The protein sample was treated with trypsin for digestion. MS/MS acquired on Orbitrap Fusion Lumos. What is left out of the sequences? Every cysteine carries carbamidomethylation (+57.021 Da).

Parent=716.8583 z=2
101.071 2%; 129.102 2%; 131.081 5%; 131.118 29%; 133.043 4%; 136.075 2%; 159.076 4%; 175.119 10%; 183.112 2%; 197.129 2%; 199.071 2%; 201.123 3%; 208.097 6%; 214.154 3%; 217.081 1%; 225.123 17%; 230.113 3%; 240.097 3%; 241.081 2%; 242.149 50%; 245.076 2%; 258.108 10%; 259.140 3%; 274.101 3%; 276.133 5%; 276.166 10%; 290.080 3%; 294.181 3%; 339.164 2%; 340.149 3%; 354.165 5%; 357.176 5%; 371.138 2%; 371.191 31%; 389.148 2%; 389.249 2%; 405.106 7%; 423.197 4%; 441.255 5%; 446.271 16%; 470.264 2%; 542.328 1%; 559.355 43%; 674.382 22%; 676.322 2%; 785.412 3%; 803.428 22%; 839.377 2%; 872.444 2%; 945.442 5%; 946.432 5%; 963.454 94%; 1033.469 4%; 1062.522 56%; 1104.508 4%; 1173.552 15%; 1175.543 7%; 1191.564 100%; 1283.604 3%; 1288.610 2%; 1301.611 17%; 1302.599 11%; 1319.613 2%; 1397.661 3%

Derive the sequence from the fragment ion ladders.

Precursor at m/z 716.8583 and 2+, hence neutral mass 1431.702 Da.

y-ion ladder, read starting at the C-terminus, from H2O plus a proton (19.018):
y1 175.119: +156.101 = R
y2 276.166: +101.047 = T
y3 389.249: +113.083 = L/I
y4 446.271: +57.022 = G
y5 559.355: +113.084 = L/I
y6 674.382: +115.027 = D
y7 803.428: +129.046 = E
y8 963.454: +160.026 = C(+57.02)
y9 1062.522: +99.068 = V
y10 1191.564: +129.042 = E
y11 1319.613: +128.049 = Q
Remainder from the last y ion to MH+: 113.10 = L/I

b-ion series, N-terminus onward, starting at 1.007 (a proton):
b2 242.149: +241.142 = perhaps L/I + Q (order unknown)
b3 371.191: +129.042 = E
b4 470.264: +99.073 = V

The match is LQEVCEDLGITR (calculated mass 1431.703 Da). The ladders do not distinguish L from I.

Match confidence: secure, 99%
Identified fragments: 101.071 immonium Q, 133.043 immonium C(cam), 175.119 y1, 214.154 a2, 217.081 ED-CO internal, 225.123 b2-NH3, 230.113 QE-CO internal, 240.097 QE-H2O internal, 242.149 b2, 245.076 ED internal, 258.108 QE internal, 259.140 y2-NH3, 276.166 y2, 290.080 CE internal, 339.164 QEV-H2O internal, 354.165 b3-NH3, 357.176 QEV internal, 371.138 EVC-H2O internal, 371.191 b3, 389.148 EVC internal, 389.249 y3, 405.106 CED internal, 446.271 y4, 470.264 b4, 542.328 y5-NH3, 559.355 y5, 674.382 y6, 785.412 y7-H2O, 803.428 y7, 945.442 y8-H2O, 946.432 y8-NH3, 963.454 y8, 1062.522 y9, 1173.552 y10-H2O, 1191.564 y10, 1301.611 y11-H2O, 1302.599 y11-NH3, 1319.613 y11